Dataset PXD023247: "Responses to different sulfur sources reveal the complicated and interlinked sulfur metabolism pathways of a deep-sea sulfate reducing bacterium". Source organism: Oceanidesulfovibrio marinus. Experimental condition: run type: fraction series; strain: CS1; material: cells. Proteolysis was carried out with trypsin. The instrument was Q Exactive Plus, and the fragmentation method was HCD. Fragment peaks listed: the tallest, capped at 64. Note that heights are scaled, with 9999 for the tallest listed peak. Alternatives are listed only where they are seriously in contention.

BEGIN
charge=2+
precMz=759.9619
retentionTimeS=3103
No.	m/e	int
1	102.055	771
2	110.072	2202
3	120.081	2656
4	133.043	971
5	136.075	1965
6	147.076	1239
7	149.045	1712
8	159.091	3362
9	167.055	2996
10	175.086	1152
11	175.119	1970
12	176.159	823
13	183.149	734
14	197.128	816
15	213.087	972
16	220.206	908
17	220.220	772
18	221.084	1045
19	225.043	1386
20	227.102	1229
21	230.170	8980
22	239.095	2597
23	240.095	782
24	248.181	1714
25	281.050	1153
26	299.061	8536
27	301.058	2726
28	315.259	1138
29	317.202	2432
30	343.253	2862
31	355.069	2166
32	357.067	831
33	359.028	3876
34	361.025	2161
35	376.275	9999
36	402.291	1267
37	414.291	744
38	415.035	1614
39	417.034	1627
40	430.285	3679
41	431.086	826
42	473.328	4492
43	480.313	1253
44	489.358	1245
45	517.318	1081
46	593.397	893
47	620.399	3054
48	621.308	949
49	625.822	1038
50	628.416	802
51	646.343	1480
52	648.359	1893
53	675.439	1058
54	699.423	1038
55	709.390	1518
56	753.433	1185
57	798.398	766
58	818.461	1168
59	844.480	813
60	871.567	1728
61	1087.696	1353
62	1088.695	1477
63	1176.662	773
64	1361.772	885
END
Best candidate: (tmt)-LSSMPVWIK(tmt)
Estimated probability: 99%
Also possible: none in contention
Modified residues: a TMT 6/10/11-plex tag on the N-terminus and a TMT 6/10/11-plex tag on K9; Chemical formula: C66[13C]8H121N13[15N]2O16S; Calculated mass: 1517.9046 Da; Precursor mass error: +3.1 ppm; Matched intensity: 32%; Cleavages seen: 7 of 8; Specificity: one end was not made by the enzyme
Explained peaks: {"159.09": "imm(W)", "230.17": "tag ion", "315.26": "a1", "343.25": "b1", "376.28": "y1", "402.29": "a2", "430.29": "b2", "489.36": "y2", "517.32": "b3", "648.36": "b4", "675.44": "y3", "844.48": "b6", "871.57": "y5", "1176.66": "y8"}